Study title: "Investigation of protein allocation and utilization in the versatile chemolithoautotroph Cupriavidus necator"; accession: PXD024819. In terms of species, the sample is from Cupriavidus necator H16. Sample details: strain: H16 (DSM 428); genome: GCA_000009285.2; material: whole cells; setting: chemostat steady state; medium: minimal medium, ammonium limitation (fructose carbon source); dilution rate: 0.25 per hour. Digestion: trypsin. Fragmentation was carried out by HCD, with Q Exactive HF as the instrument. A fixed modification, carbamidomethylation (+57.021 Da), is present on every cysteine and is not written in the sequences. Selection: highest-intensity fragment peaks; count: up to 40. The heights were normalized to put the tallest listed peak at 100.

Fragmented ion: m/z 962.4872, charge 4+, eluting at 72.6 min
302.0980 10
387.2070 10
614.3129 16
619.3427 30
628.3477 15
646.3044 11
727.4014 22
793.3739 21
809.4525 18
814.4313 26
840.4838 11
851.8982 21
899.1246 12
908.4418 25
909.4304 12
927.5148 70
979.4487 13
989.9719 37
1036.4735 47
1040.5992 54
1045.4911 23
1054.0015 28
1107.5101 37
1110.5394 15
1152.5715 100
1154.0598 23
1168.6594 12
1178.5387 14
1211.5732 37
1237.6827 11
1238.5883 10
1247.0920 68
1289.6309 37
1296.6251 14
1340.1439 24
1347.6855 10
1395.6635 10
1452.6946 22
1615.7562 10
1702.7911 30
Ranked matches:
- TVIKQEDLIQSVADSLQYISYYHPMDYITSLGR: very strong
Mass error: +0.3 ppm; Explained intensity: 77%; Backbone bonds with an ion: 18 of 32; Source protein: Fumarate hydratase class I (fumA, Q0K8Q6); Species: Cupriavidus necator
Ions assigned: 1152.5715 is y10; 927.5148 is b8; 1247.0920 is y21++; 1040.5992 is b9; 1289.6309 is y11; 989.9719 is y16++; 1211.5732 is y20++; 619.3427 is b11-H2O++; 1702.7911 is y14; 1054.0015 is y17++; 814.4313 is b7; 908.4418 is y15++; 1340.1439 is y23++; 1045.4911 is y17-NH3++; 1154.0598 is y19++; 1452.6946 is y12; 851.8982 is y14++; 809.4525 is y7; 1110.5394 is y18++; 628.3477 is b11++; 1296.6251 is y22++; 899.1246 is b23+++; 1168.6594 is b10; 1237.6827 is b11-H2O; 1615.7562 is y13; 1395.6635 is y24-NH3++; 1238.5883 is y21-NH3++